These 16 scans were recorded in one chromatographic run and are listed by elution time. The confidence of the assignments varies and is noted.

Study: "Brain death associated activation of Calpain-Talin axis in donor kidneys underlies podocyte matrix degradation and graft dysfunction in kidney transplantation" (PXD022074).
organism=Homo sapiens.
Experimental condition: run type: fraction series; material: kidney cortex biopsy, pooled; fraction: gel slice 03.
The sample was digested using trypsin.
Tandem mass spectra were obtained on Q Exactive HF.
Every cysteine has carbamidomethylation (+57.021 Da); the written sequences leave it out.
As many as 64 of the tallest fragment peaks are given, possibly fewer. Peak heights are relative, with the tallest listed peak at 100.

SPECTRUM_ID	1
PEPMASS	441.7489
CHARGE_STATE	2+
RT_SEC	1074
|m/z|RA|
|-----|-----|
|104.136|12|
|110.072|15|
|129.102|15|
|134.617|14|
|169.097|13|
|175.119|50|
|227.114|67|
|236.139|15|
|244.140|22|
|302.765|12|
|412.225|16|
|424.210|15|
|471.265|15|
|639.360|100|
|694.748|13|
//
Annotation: [(639.360, "y6"), (227.114, "b2-NH3"), (175.119, "y1"), (244.140, "b2"), (412.225, "b4"), (471.265, "y4"), (236.139, "y4++"), (169.097, "internal-PA")]
Top candidate: SRPAPAQR
Posterior probability: 90%
Not ruled out: -
Mods: none
Calculated monoisotopic mass: 881.4831 Da
Precursor error: +0.1 ppm
Residues whose order the peaks leave open: S1-R2, P3-A4, P5-Q7

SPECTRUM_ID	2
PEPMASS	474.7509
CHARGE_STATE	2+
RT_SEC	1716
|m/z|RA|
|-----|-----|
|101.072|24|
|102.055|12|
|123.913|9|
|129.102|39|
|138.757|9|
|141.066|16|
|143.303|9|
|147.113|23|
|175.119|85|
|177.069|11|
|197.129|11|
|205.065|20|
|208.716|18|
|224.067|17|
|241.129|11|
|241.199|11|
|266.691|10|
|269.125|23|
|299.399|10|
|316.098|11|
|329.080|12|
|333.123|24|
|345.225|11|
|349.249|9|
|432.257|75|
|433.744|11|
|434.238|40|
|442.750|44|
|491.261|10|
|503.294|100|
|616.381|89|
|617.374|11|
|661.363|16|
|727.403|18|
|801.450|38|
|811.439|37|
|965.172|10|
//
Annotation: [(503.294, "y5"), (616.381, "y6"), (175.119, "y1"), (432.257, "y4"), (442.750, "precursor-CH4SO++"), (333.123, "b3"), (101.072, "immonium Q"), (269.125, "b3-CH4SO"), (205.065, "b2"), (141.066, "b2-CH4SO"), (177.069, "a2"), (316.098, "b3-NH3"), (345.225, "y3")]
Top candidate: M[Oxidation]GQLASGIR
Posterior probability: 99%
Not ruled out: -
Mods: oxidation on M1
Calculated monoisotopic mass: 947.4859 Da
Precursor error: +1.5 ppm
Residues whose order the peaks leave open: M1-G2, G7-I8

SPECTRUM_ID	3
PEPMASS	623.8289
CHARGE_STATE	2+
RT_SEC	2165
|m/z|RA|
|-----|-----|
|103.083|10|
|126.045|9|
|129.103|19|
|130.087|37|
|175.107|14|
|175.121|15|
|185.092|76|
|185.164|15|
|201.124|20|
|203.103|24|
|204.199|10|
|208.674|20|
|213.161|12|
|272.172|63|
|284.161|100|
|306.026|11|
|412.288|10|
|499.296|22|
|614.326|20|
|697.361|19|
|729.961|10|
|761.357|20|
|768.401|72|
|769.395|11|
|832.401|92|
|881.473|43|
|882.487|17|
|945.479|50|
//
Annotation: [(284.161, "b3-H2O"), (832.401, "y7"), (185.092, "b2-H2O"), (768.401, "y7-CH4SO"), (272.172, "y2"), (945.479, "y8"), (203.103, "b2"), (499.296, "y4"), (761.357, "y6"), (201.124, "internal-TV"), (614.326, "y5"), (697.361, "y6-CH4SO"), (185.164, "internal-VL-CO"), (175.121, "y1"), (175.107, "a2"), (213.161, "internal-VL")]
Top candidate: TTVLAM[Oxidation]DQVPR
Posterior probability: 99%
Not ruled out: -
Mods: oxidation on M6
Calculated monoisotopic mass: 1245.6387 Da
Precursor error: +3.6 ppm
Residues whose order the peaks leave open: Q8-V9

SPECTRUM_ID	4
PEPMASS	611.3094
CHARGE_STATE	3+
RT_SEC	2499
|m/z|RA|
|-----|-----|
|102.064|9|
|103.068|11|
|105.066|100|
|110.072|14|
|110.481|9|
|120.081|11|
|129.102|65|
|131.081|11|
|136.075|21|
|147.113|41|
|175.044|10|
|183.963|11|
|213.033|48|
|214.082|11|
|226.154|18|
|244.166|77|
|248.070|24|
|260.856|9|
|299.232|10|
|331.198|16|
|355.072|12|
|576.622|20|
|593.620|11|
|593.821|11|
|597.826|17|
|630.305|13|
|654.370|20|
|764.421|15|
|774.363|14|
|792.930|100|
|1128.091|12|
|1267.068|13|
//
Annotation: [(792.930, "y15++"), (244.166, "y2"), (129.102, "y1-H2O"), (147.113, "y1"), (248.070, "b2"), (136.075, "immonium Y"), (654.370, "y12++"), (226.154, "y2-H2O"), (331.198, "y3"), (764.421, "y14++"), (110.072, "immonium H")]
Top candidate: SCGGYLHADRGIITSPK
Posterior probability: 90%
Not ruled out: -
Mods: only the fixed ones
Calculated monoisotopic mass: 1830.9047 Da
Precursor error: +0.9 ppm
Residues whose order the peaks leave open: S1-C2, G4-Y5, L6-T14

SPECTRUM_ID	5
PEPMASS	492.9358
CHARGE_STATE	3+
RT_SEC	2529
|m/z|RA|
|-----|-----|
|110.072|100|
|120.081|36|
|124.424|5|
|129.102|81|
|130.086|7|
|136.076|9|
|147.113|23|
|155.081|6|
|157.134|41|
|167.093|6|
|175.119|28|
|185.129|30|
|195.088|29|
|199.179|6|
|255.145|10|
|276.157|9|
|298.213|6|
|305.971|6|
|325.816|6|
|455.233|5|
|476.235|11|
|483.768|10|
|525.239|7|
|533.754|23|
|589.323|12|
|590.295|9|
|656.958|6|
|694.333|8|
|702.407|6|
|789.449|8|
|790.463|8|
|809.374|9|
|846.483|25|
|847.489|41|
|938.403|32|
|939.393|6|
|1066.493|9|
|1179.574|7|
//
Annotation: [(157.134, "a2"), (938.403, "y7"), (185.129, "b2"), (175.119, "y1"), (533.754, "y8++"), (1066.493, "y8"), (590.295, "y9++"), (809.374, "y6"), (694.333, "y5"), (1179.574, "y9"), (525.239, "y8-NH3++"), (298.213, "b3")]
Top candidate: LAILKEDMEMKR
Posterior probability: 99%
Not ruled out: -
Mods: none
Calculated monoisotopic mass: 1475.7840 Da
Precursor error: +1.1 ppm
Residues whose order the peaks leave open: L1-A2, M8-K11

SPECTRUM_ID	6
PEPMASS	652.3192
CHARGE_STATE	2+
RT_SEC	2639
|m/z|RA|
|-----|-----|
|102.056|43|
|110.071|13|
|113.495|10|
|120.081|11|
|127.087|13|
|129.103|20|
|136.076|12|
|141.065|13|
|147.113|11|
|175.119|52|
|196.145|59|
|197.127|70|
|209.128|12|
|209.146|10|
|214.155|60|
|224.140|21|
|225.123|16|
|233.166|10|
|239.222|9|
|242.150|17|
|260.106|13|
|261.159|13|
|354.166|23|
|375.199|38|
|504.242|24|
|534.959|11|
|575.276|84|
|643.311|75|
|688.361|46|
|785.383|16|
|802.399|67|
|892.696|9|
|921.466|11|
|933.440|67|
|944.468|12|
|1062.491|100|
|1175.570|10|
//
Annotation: [(1062.491, "y9"), (575.276, "y5"), (643.311, "precursor-H2O++"), (802.399, "y7"), (933.440, "y8"), (214.155, "a2"), (175.119, "y1"), (688.361, "y6"), (102.056, "immonium E"), (375.199, "y3"), (504.242, "y4"), (354.166, "b3-NH3"), (224.140, "b2-H2O"), (242.150, "b2"), (225.123, "b2-NH3"), (785.383, "y7-NH3"), (1175.570, "y10")]
Top candidate: QLEMNLAEAER
Posterior probability: 99%
Not ruled out: -
Mods: none
Calculated monoisotopic mass: 1302.6238 Da
Precursor error: +0.0 ppm
Residues whose order the peaks leave open: A9-E10

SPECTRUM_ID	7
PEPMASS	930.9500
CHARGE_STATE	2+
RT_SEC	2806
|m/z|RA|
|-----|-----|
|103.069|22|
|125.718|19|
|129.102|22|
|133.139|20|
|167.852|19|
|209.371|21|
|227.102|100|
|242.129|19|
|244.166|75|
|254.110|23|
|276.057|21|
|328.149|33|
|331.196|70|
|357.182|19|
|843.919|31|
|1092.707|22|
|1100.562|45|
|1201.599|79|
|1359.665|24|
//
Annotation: [(227.102, "internal-PE"), (1201.599, "y11"), (244.166, "y2"), (331.196, "y3"), (1100.562, "y10"), (328.149, "internal-PET"), (843.919, "y16++"), (1359.665, "y13"), (254.110, "b3-H2O"), (129.102, "y1-H2O")]
Top candidate: SSPETGTTGDVAWQISPK
Posterior probability: 90%
Not ruled out: -
Mods: none
Calculated monoisotopic mass: 1859.8901 Da
Precursor error: -2.5 ppm
Residues whose order the peaks leave open: P3-T5, G6-T7, G9-I15, P17-K18

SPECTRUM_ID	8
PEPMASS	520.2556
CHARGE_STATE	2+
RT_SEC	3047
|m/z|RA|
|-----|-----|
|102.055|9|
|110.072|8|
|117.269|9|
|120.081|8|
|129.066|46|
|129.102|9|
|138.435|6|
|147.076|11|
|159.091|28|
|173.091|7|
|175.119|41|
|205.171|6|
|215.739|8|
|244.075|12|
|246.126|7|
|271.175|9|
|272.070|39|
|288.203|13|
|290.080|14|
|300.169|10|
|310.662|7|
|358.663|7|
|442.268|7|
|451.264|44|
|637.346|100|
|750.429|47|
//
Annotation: [(637.346, "y4"), (750.429, "y5"), (451.264, "y3"), (175.119, "y1"), (272.070, "b2-H2O"), (159.091, "immonium W"), (290.080, "b2"), (288.203, "y2"), (300.169, "internal-IW"), (102.055, "a1"), (271.175, "y2-NH3"), (310.662, "y4-NH3++")]
Top candidate: ECIWYIR
Posterior probability: 99%
Not ruled out: -
Mods: only the fixed ones
Calculated monoisotopic mass: 1038.4957 Da
Precursor error: +0.9 ppm
Residues whose order the peaks leave open: E1-C2

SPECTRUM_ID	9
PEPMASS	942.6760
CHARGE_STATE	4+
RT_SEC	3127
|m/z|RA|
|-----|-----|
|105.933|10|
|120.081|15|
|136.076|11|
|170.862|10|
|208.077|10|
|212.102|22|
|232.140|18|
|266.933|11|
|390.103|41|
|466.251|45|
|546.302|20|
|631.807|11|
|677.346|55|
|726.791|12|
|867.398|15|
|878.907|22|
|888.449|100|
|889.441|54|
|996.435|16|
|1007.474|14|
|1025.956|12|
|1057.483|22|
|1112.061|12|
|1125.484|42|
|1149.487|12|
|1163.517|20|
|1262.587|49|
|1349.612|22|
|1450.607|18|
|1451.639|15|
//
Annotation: [(888.449, "y8"), (677.346, "y6"), (1262.587, "y11"), (466.251, "y4"), (1125.484, "b9"), (390.103, "internal-CGGD"), (212.102, "internal-PN"), (546.302, "b4"), (232.140, "y2"), (996.435, "b8"), (120.081, "immonium F"), (867.398, "b7"), (136.076, "immonium Y"), (631.807, "y11++")]
Top candidate: LRFESSM[Oxidation]EECGGDLQGSIGTFTSPNYPNPNPHGR
Posterior probability: 90%
Not ruled out: -
Mods: oxidation on M7
Calculated monoisotopic mass: 3766.6740 Da
Precursor error: +0.2 ppm
Residues whose order the peaks leave open: L1-E4, S5-M7, C10-S23, P24-Y26, P27-N28, P29-N30, P31-H32, G33-R34

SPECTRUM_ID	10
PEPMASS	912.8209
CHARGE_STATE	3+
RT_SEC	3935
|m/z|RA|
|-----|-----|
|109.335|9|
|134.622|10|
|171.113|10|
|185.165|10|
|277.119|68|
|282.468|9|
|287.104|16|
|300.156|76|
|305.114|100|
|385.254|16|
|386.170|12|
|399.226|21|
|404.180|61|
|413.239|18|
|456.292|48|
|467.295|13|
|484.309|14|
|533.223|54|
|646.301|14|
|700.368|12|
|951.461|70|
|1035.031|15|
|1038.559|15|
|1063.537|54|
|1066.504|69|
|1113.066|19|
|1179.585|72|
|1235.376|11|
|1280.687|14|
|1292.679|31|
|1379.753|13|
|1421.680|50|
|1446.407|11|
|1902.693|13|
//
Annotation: [(300.156, "b3"), (1063.537, "y19++"), (399.226, "internal-GELV"), (413.239, "b4"), (1035.031, "y18++"), (1038.559, "y9"), (1280.687, "y11"), (1379.753, "y12"), (171.113, "b2")]
Top candidate: LGELVVGPYDNTVVLEELRAGTTYK
Posterior probability: 90%
Not ruled out: -
Mods: none
Calculated monoisotopic mass: 2735.4382 Da
Precursor error: +1.0 ppm
Residues whose order the peaks leave open: L1-G2, P8-V13, L15-E16, E17-K25

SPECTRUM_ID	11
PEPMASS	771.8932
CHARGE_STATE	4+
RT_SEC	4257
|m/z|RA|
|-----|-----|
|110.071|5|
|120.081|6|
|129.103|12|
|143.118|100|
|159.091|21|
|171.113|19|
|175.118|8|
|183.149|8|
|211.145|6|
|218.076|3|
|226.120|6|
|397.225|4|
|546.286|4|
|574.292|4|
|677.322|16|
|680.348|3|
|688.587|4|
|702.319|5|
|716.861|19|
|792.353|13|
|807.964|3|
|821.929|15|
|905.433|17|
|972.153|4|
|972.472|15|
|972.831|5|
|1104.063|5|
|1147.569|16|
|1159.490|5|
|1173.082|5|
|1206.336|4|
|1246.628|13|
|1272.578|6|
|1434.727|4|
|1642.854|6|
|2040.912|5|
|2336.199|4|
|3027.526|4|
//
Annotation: [(143.118, "a2"), (159.091, "immonium W"), (716.861, "y11++"), (171.113, "b2"), (905.433, "y7"), (1147.569, "y9"), (677.322, "y5"), (821.929, "y13++"), (1246.628, "y10"), (792.353, "y6"), (175.118, "y1"), (183.149, "internal-LP-CO"), (1642.854, "y13"), (211.145, "internal-LP"), (1104.063, "y18++"), (110.071, "immonium H"), (972.153, "y24+++"), (574.292, "y9++"), (546.286, "y4"), (397.225, "internal-PIW")]
Top candidate: AVDDLNLHSYSNLPIWVNKLDMEIER
Posterior probability: 90%
Not ruled out: -
Mods: none
Calculated monoisotopic mass: 3083.5386 Da
Precursor error: +1.6 ppm
Residues whose order the peaks leave open: A1-V2, D3-H8, S9-L13, P14-I15, N18-K19, E23-E25

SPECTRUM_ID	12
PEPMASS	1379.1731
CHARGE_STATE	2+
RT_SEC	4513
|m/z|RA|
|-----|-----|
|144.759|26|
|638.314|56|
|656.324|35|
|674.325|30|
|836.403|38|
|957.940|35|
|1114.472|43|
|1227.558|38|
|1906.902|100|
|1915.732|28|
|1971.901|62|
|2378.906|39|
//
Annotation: [(1114.472, "y9"), (1227.558, "y10"), (836.403, "y7"), (656.324, "b7-H2O"), (674.325, "b7")]
Top candidate: GTETTLALPM[Oxidation]ASDLLLYDVTENSMR
Posterior probability: 60%
Not ruled out: other 40%

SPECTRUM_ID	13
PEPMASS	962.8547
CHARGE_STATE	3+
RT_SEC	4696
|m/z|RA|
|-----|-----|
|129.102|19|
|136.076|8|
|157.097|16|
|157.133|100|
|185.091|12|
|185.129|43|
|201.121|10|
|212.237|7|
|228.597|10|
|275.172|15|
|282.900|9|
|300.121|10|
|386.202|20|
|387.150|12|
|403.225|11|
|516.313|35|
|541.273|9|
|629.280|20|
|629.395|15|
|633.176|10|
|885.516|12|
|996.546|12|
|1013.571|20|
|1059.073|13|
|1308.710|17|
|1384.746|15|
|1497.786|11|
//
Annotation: [(157.133, "a2"), (185.129, "b2"), (516.313, "y4"), (629.280, "internal-PSDSLE"), (1013.571, "y8"), (386.202, "y3-NH3"), (129.102, "y1-H2O"), (157.097, "internal-SP-CO"), (1384.746, "y11"), (629.395, "y5"), (275.172, "y2"), (885.516, "y7"), (996.546, "y8-NH3"), (185.091, "internal-SP"), (387.150, "internal-SPSD"), (403.225, "y3"), (300.121, "internal-PSD")]
Top candidate: ALSPSDSLEIFTKLEEIQQQILQQK
Posterior probability: 90%
Not ruled out: -
Mods: none
Calculated monoisotopic mass: 2885.5386 Da
Precursor error: +1.3 ppm
Residues whose order the peaks leave open: A1-L2, S3-L14, E15-I17, Q24-K25

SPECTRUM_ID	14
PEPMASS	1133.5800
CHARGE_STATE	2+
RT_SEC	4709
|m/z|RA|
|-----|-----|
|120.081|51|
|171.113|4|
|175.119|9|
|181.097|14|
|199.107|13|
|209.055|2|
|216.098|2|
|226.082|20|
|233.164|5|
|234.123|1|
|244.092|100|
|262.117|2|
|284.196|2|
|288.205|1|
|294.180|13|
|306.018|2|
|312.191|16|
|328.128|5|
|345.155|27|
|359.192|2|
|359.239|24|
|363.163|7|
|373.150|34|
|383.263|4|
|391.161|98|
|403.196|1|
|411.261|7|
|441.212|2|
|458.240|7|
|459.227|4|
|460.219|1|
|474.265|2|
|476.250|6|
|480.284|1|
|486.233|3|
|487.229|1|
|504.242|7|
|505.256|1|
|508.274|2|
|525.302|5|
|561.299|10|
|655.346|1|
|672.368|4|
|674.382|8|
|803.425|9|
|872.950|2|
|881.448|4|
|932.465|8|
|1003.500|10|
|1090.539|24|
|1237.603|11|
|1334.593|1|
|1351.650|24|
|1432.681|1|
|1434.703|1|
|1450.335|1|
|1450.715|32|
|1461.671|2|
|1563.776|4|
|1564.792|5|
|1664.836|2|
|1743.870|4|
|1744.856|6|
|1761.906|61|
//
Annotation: [(244.092, "b2"), (391.161, "b3"), (1761.906, "y16"), (120.081, "immonium F"), (373.150, "b3-H2O"), (1450.715, "y13"), (1351.650, "y12"), (359.239, "y3"), (1090.539, "y10"), (226.082, "b2-H2O"), (312.191, "internal-IPT"), (181.097, "internal-PT-H2O"), (199.107, "internal-PT"), (294.180, "internal-IPT-H2O"), (1237.603, "y11"), (1003.500, "y9"), (561.299, "y5"), (175.119, "y1"), (803.425, "y7"), (674.382, "y6"), (932.465, "y8"), (363.163, "a3"), (504.242, "b4"), (411.261, "internal-PTIV"), (476.250, "a4"), (1744.856, "y16-NH3"), (525.302, "internal-PTIVN"), (881.448, "y16++"), (1743.870, "y16-H2O"), (672.368, "internal-PTIVNF"), (171.113, "internal-PT-CO"), (486.233, "b4-H2O"), (1664.836, "y15"), (474.265, "y4"), (216.098, "a2"), (262.117, "internal-NF"), (872.950, "y16-NH3++"), (288.205, "y2"), (234.123, "internal-NF-CO")]
Top candidate: ENFIPTIVNFSAEEISDAIR with an M+1 precursor
Posterior probability: 90%
Not ruled out: -
Mods: none
Calculated monoisotopic mass: 2264.1325 Da
Residues whose order the peaks leave open: E1-N2, T6-I7

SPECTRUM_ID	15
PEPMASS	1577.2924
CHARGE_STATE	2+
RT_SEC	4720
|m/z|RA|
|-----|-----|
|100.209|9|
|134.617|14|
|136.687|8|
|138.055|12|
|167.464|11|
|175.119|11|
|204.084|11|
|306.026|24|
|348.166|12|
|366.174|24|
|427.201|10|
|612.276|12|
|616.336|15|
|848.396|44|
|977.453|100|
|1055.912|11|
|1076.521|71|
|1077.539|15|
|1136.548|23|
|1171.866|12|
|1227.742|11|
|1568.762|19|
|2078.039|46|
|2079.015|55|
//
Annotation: [(977.453, "b9"), (1076.521, "b10"), (2078.039, "y17"), (848.396, "b8"), (366.174, "internal-VHE"), (1136.548, "y9"), (1568.762, "precursor-NH3++"), (612.276, "b6"), (348.166, "internal-VHE-H2O"), (175.119, "y1"), (427.201, "b4")]
Top candidate: [Gln->pyro-Glu]-QAMLGQVHEVPEGWLIFVAEQEELYVR
Posterior probability: 90%
Not ruled out: -
Mods: cyclisation to pyroglutamate on the N-terminus
Calculated monoisotopic mass: 3152.5641 Da
Precursor error: +1.9 ppm
Residues whose order the peaks leave open: Q1-L4, G5-Q6, V7-H8, P11-V18, A19-V26

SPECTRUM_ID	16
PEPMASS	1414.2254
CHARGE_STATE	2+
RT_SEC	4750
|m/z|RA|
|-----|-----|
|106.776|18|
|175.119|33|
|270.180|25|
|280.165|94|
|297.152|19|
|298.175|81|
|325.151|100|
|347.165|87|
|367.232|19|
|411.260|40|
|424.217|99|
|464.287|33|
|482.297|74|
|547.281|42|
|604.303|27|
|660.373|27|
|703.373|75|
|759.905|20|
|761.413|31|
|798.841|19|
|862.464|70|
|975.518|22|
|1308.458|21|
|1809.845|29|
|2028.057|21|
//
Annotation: [(325.151, "b3"), (424.217, "b4"), (280.165, "internal-VPT-H2O"), (347.165, "y3"), (298.175, "internal-VPT"), (703.373, "b7-H2O"), (482.297, "internal-PTVLA"), (862.464, "y8"), (547.281, "y5"), (411.260, "internal-PTVL"), (175.119, "y1"), (761.413, "y7"), (1809.845, "y17"), (660.373, "y6"), (604.303, "b6-H2O"), (297.152, "a3")]
Top candidate: [Gln->pyro-Glu]-QNVVPTVLALGSDVDM[Oxidation]DVLTTLSLGDR
Posterior probability: 90%
Not ruled out: -
Mods: cyclisation to pyroglutamate on the N-terminus and oxidation on M16
Calculated monoisotopic mass: 2826.4321 Da
Precursor error: +1.5 ppm
Residues whose order the peaks leave open: Q1-V3, P5-L10, G11-L19, S23-L24, G25-D26